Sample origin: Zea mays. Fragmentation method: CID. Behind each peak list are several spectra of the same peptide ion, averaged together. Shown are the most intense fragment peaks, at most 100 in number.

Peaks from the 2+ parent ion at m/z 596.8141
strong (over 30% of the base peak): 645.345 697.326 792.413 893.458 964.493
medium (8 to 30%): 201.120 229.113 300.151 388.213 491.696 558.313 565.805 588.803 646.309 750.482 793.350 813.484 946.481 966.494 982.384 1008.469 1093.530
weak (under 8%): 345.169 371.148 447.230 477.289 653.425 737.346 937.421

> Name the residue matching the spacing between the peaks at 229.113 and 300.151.
Gap 71.038: alanine (A), residue mass 71.037.

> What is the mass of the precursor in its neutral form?
A neutral mass of 1191.614 Da follows from (m/z − 1.00728) × 2.

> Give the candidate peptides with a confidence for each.
1) VEATFSGLSPGK, probability 99%

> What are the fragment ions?
  201.120 a2+
  229.113 b2+
  300.151 b3+
  345.169 internal-SGLS
  388.213 y4+
  447.230 y9++
  558.313 y6+
  645.345 y7+
  792.413 y8+
  893.458 y9+
  946.481 y10-H2O+
  964.493 y10+
  1093.530 y11+

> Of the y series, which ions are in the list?
y4, y6, y7, y8, y9, y10 and y11.